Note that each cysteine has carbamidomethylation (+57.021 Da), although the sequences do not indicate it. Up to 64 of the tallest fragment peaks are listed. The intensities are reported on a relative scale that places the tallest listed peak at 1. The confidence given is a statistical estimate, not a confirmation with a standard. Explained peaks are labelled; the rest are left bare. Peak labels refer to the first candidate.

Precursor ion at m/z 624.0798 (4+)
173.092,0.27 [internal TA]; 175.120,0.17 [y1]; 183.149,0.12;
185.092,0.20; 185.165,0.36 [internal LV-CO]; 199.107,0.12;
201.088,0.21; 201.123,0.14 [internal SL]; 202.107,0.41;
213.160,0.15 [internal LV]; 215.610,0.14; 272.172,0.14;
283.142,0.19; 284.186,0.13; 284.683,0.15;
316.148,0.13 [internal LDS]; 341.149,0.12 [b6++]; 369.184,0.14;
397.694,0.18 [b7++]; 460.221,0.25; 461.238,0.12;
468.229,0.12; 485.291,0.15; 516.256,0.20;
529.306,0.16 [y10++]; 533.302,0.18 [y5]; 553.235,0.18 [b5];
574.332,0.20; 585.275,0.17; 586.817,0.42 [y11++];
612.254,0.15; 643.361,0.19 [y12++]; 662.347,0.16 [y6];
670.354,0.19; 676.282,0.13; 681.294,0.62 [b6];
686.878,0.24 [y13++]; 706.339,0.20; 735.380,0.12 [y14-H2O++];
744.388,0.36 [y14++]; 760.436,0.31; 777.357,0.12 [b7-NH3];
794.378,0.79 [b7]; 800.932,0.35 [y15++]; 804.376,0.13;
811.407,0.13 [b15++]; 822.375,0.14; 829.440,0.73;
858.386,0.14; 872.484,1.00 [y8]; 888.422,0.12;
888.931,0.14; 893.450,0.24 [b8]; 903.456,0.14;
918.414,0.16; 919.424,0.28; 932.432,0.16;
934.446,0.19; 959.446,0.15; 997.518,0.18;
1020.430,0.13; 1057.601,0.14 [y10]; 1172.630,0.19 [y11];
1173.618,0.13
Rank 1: NHETAQLVLDSLN[Deamidated]GKPIEGTSLR - firm
Modifications: deamidation on N13
Elemental formula: C106H177N31O38
Share of listed intensity explained: 50%
Bonds covered: 13 of 22
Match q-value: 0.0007
From protein: RRM domain-containing protein (Esi_0144_0071, D7FKJ7)
Observed mass: 2492.290 Da

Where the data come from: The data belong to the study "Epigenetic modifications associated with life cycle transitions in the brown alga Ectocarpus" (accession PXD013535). The sample was taken from Ectocarpus siliculosus. Sample details: strain: Ec32; material: histones from isolated nuclei; extract: acid-extracted histones, SDS-PAGE gel band, protease digest. Cleavage enzyme: trypsin. The spectra come from Q Exactive HF-X, and fragmentation was by HCD.